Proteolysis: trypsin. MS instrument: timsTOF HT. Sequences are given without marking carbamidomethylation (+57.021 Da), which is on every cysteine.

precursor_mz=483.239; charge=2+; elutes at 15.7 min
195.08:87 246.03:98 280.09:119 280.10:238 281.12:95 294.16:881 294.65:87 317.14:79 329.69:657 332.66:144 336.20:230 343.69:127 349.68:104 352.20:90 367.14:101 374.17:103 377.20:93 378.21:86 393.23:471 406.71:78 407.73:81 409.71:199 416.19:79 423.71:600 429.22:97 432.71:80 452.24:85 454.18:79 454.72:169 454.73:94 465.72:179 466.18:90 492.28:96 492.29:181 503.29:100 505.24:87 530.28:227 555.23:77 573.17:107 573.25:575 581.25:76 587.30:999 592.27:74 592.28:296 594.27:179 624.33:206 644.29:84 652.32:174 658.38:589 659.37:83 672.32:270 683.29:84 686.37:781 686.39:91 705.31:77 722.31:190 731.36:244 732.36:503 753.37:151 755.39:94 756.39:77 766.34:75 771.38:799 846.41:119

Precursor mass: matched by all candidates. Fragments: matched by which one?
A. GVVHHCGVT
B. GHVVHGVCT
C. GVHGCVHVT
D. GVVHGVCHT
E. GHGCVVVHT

(B)
Matches among the b and y ions: 7 for A, 13 for B, 6 for C, 5 for D and 4 for E.

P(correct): 99%
Marked peaks: 280.10 y2, 294.16 b3, 336.20 internal HVV, 343.69 b7(2+), 377.20 y7-18(2+), 393.23 b4, 423.71 b8(2+), 454.72 y8(2+), 530.28 b5, 555.23 y5-18, 573.25 y5, 587.30 b6, 658.38 a7, 672.32 y6, 686.37 b7, 753.37 y7-18, 771.38 y7, 846.41 b8